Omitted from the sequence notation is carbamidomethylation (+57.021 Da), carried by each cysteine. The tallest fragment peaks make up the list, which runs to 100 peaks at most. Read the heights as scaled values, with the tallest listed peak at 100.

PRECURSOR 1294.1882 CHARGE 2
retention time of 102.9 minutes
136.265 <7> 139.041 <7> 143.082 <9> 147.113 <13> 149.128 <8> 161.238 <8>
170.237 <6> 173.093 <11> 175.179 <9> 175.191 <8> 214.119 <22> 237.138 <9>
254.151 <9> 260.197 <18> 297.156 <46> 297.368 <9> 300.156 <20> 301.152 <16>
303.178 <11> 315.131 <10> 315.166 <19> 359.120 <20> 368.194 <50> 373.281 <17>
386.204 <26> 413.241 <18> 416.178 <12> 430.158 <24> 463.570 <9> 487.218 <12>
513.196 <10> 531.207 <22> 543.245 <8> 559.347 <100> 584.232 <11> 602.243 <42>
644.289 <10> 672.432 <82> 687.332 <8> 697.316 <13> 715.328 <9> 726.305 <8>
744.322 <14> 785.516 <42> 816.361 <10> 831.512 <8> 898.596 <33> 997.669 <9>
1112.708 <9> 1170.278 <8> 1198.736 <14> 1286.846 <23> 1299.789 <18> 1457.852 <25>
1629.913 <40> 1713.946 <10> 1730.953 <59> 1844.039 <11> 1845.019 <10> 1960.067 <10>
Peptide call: [Carbamyl]-VATAQDDITGDGTTSNVLIIGELLK (strong, 85%)
Elemental formula: C110H187N29O42
Calculated monoisotopic mass: 2586.3388 Da
Precursor mass error: +8.9 ppm
Explained intensity: 72%
Cleavages seen: 18 of 24
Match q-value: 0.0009
Taxon: Homo sapiens
Order not fixed by the main ion series: Q5-D7, G10-D11, G12-T13, S15-N16, G21-E22
Fragment assignments: 147.113 -> y1 +K; 260.197 -> y2 +L; 373.281 -> y3 +L; 559.347 -> y5 +GE; 672.432 -> y6 +I; 785.516 -> y7 +I; 898.596 -> y8 +L; 997.669 -> y9 +V; 1198.736 -> y11 +SN; 1299.789 -> y12 +T; 1457.852 -> y14 +GT; 1629.913 -> y16 +GD; 1730.953 -> y17 +T; 1844.039 -> y18 +I; 143.082 -> b1 +[Carbamyl]-V; 214.119 -> b2 +A; 315.166 -> b3 +T; 386.204 -> b4 +A; 744.322 -> b7 +QDD; 1713.946 -> y17-NH3; 297.156 -> b3-H2O; 368.194 -> b4-H2O; 726.305 -> b7-H2O; 173.093 -> int AT; 300.156 -> int IGE; 301.152 -> int TAQ; 315.131 -> int AQD; 359.120 -> int QDD; 413.241 -> int IIGE; 416.178 -> int TAQD; 430.158 -> int AQDD

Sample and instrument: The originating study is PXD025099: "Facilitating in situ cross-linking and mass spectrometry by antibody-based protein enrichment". The material is from Homo sapiens. Digestion enzyme: trypsin. Peptides were fragmented with HCD and the spectra were recorded on Q Exactive HF.